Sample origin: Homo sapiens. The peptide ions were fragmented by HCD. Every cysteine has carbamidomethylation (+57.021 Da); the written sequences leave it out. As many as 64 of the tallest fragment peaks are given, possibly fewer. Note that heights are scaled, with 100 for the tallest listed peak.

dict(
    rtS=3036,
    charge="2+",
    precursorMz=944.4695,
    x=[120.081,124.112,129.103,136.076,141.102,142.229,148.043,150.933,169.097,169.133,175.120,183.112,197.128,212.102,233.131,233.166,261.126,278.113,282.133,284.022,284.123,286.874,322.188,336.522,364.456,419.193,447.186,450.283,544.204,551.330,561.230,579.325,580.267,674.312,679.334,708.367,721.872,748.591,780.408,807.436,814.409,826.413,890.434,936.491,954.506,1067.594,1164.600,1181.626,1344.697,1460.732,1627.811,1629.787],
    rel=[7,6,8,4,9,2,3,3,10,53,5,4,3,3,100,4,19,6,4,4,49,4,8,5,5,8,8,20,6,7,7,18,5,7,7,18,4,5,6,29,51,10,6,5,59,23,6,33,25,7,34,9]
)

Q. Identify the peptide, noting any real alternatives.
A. M(+15.99)LPADYNLFVEEFRK (prob. 0.99)

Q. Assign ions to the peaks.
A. 120.081 imm F | 129.103 y1-H2O | 136.076 imm Y | 141.102 int(PA-CO) | 169.097 int(PA) | 197.128 b2-CH4SO | 233.131 a2 | 261.126 b2 | 278.113 int(YN) | 284.123 int(PAD) | 447.186 int(PADY) | 450.283 y3 | 561.230 int(PADYN) | 579.325 y4 | 674.312 int(PADYNL) | 708.367 y5 | 807.436 y6 | 814.409 y13^2 | 936.491 y7-H2O | 954.506 y7 | 1067.594 y8 | 1164.600 y9-NH3 | 1181.626 y9 | 1344.697 y10 | 1627.811 y13

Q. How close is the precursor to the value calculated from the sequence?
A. m/z calculated: 944.4691. Resulting error: +0.4 ppm.

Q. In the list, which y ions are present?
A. y3, y4, y5, y6, y7, y8, y9, y10 and y13.

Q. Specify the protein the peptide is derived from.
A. Polyglutamylase complex subunit TTLL1 (TTLL1, O95922), residues 115 to 129.

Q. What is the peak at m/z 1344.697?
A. At m/z 1344.697 the ion is y10, which denotes the last 10 residues (YNLFVEEFRK), charge 1+.